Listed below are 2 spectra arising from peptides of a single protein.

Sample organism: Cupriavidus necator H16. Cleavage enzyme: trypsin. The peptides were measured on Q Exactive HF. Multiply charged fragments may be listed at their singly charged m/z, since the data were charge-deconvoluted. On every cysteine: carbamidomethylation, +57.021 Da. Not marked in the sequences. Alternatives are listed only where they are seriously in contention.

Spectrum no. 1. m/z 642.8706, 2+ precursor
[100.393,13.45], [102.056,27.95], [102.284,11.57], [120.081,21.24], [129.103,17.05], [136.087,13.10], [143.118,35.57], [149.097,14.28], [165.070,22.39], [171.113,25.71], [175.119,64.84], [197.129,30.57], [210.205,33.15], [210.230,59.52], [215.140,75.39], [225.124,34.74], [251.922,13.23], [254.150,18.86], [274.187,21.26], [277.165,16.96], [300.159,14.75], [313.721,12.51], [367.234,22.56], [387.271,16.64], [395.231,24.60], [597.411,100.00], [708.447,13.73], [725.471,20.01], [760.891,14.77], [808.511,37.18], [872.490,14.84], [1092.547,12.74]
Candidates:
1) ELGLM[+15.9949]QPILVR, probability 99%
Fragment ions: 102.056 a1 | 143.118 internal LG-CO | 171.113 internal LG | 175.119 y1 | 215.140 a2 | 225.124 b2-H2O | 274.187 y2 | 300.159 b3 | 387.271 y3 | 395.231 b4-H2O | 597.411 y5 | 708.447 y6-NH3 | 725.471 y6 | 872.490 y7

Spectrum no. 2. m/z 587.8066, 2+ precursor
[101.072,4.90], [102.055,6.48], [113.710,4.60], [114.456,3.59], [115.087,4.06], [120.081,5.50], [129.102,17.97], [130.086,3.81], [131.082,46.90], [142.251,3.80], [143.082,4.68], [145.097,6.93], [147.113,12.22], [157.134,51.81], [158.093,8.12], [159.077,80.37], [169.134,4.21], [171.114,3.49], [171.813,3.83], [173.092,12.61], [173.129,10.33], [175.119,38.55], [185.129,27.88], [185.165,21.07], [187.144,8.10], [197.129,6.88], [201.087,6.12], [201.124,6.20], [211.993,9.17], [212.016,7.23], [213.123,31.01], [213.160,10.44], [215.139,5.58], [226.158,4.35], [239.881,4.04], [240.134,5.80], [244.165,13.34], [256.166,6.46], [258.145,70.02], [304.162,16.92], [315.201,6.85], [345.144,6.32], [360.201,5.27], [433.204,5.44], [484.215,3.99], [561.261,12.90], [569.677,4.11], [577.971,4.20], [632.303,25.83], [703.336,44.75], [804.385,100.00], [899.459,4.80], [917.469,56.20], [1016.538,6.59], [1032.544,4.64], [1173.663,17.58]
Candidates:
1) SAVLTAAQEER, probability 99%
Fragment ions: 101.072 immonium Q | 102.055 immonium E | 115.087 internal AA-CO | 131.082 a2 | 143.082 internal AA | 145.097 internal TA-CO | 158.093 y1-NH3 | 159.077 b2 | 171.114 internal AV | 173.092 internal TA | 175.119 y1 | 185.165 internal VL-CO | 187.144 internal LT-CO | 197.129 internal LT-H2O | 213.160 internal VL | 215.139 internal LT | 240.134 b3-H2O | 258.145 b3 | 304.162 y2 | 433.204 y3 | 561.261 y4 | 632.303 y5 | 703.336 y6 | 804.385 y7 | 899.459 y8-H2O | 917.469 y8 | 1016.538 y9

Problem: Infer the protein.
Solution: ParB/RepB/Spo0J family partition protein (parB, Q7WWW7).

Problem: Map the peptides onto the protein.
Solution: ELGLMQPILVR (91-101), SAVLTAAQEER (303-313).

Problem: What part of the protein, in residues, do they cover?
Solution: covered=22; length=328 residues; coverage=7%